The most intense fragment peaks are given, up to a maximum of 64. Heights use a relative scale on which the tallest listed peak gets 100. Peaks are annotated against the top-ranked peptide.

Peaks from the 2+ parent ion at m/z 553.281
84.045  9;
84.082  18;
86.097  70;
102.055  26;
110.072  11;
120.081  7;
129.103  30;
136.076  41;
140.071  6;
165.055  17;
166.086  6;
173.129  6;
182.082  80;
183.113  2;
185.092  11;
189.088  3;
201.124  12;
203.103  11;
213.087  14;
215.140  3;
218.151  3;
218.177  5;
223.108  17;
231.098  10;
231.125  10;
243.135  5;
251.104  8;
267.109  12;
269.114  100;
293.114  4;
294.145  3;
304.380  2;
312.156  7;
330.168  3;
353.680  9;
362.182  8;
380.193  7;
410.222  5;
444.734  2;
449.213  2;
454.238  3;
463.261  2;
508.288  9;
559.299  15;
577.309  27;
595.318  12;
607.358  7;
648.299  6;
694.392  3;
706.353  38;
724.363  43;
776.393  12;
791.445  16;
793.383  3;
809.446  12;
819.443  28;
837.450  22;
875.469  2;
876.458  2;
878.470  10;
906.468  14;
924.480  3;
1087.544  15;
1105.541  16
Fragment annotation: 182.082: y1 +Y; 269.114: y2 +S; 648.299: y5 +HEI; 776.393: y6 +K; 875.469: y7 +V; 231.098: b2 +ET; 330.168: b3 +V; 595.318: b5 +KH; 724.363: b6 +E; 837.450: b7 +I; 924.480: b8 +S; 251.104: y2-H2O; 213.087: b2-H2O; 312.156: b3-H2O; 577.309: b5-H2O; 706.353: b6-H2O; 353.680: b6-H2O++; 819.443: b7-H2O; 410.222: b7-H2O++; 906.468: b8-H2O; 102.055: a1; 203.103: a2; 173.129: int. TV-CO; 183.113: int. TV-H2O; 201.124: int. TV; 215.140: int. EI-CO; 243.135: int. EI; 267.109: int. HE; 362.182: int. HEI-H2O; 380.193: int. HEI; 508.288: int. KHEI; 84.045: immonium E-H2O; 84.082: immonium K-NH3; 86.097: immonium L/I; 110.072: immonium H; 136.076: immonium Y
Plausible peptides: {"ETVKHEISY": "almost certain"}
Mods: none | Calculated monoisotopic mass: 1104.5451 Da | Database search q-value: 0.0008 | Protein match: Protein CASC3 (CASC3, O15234) | Residues: 341-349 | Organism: Homo sapiens | Neutral mass: 1104.547 Da

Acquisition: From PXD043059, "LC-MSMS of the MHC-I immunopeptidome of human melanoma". Taxon: Homo sapiens. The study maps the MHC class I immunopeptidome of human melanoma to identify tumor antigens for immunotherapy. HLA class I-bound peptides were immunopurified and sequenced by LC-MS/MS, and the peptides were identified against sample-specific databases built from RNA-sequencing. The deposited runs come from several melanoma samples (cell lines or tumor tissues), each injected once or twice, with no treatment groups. Experimental condition: extract: MHC class I immunoprecipitated peptides. The samples were not digested with a protease. Measured on orbitrap.